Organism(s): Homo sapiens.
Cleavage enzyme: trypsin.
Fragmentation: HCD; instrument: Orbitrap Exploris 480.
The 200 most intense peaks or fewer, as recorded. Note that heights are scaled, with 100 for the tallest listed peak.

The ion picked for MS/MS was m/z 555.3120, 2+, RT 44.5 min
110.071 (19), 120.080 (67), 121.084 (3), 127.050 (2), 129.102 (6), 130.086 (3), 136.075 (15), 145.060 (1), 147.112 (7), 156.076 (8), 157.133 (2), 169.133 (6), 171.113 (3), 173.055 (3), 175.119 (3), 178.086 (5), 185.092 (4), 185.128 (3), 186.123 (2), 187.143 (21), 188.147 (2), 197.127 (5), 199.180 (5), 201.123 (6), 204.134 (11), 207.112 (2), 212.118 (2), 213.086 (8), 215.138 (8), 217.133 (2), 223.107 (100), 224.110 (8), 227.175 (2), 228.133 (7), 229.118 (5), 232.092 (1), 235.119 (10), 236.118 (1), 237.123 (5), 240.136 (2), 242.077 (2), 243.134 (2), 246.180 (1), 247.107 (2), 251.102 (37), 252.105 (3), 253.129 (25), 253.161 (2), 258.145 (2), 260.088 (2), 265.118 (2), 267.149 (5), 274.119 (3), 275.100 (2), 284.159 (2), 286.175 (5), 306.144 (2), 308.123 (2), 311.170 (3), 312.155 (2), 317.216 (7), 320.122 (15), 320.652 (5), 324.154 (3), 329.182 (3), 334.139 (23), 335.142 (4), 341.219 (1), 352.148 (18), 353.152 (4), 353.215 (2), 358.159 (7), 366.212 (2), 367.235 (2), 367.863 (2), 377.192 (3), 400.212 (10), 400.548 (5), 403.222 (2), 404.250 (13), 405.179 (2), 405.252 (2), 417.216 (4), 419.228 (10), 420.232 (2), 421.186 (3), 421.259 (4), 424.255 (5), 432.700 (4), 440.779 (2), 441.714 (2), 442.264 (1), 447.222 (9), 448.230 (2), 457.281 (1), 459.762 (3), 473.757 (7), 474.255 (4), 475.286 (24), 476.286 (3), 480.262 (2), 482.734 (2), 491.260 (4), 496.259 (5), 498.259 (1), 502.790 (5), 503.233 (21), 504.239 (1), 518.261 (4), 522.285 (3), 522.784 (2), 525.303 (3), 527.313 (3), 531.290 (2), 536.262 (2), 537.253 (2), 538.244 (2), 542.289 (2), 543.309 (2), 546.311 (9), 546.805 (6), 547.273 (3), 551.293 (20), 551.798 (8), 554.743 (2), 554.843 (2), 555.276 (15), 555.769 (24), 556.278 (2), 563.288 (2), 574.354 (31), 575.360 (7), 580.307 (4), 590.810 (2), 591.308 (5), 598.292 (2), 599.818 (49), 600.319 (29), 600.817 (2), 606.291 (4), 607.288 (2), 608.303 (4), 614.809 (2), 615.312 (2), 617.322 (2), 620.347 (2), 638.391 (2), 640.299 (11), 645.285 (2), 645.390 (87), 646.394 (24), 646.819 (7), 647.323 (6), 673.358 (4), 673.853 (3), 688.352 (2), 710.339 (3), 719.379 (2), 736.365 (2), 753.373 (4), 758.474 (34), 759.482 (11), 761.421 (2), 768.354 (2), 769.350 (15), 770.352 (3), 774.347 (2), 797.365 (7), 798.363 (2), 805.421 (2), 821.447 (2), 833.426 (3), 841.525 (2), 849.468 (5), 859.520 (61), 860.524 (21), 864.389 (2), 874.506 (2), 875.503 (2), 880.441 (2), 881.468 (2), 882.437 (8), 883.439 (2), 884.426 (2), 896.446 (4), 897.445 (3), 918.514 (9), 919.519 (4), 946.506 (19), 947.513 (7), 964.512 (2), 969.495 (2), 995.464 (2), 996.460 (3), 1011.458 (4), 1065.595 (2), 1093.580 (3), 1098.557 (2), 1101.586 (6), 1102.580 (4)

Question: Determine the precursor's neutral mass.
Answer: Using (m/z − 1.00728) × 2, the mass is 1108.609 Da.

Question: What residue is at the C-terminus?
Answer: The residue is lysine (K).

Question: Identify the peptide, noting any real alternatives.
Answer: SYTIAVASLGK (firm)

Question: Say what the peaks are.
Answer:
| m/z | ion |
|---|---|
| 223.11 | a2 |
| 645.39 | y7 |
| 859.52 | y9 |
| 251.10 | b2 |
| 758.47 | y8 |
| 574.35 | y6 |
| 646.39 | y7 iso1 |
| 475.29 | y5 |
| 334.14 | b3-H2O |
| 860.52 | y9 iso1 |
| 187.14 | internal TI-CO |
| 352.15 | b3 |
| 136.08 | Y immonium |
| 404.25 | y4 |
| 759.48 | y8 iso1 |
| 204.13 | y2 |
| 447.22 | b4-H2O |
| 546.31 | parent-H2O(2+) |
| 224.11 | a2 iso1 |
| 215.14 | internal TI |
| 575.36 | y6 iso1 |
| 147.11 | y1 |
| 317.22 | y3 |
| 201.12 | internal SL |
| 129.10 | y1-H2O |
| 197.13 | internal TI-H2O |
| 502.79 | y10-H2O(2+) |
| 286.18 | internal TIA |
| 237.12 | internal YT-CO |
| 421.26 | y9-H2O(2+) |
| 518.26 | b5-H2O |
| 353.15 | b3 iso1 |
| 335.14 | b3-H2O iso1 |
| 476.29 | y5 iso1 |
| 130.09 | y1-NH3 |
| 252.11 | b2 iso1 |
| 324.15 | a3 |
| 185.13 | internal IA |
| 171.11 | internal AV |
| 329.18 | internal AVAS |
| 405.25 | y4 iso1 |
| 258.15 | internal VAS |
| 247.11 | internal YT-H2O |
| 157.13 | internal IA-CO |
| 186.12 | y2-H2O |
| 265.12 | internal YT |
| 188.15 | internal TI-CO iso1 |
| 617.32 | b6-H2O |

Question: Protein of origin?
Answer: Alpha-galactosidase A (GLA, P06280), residues 364 to 374.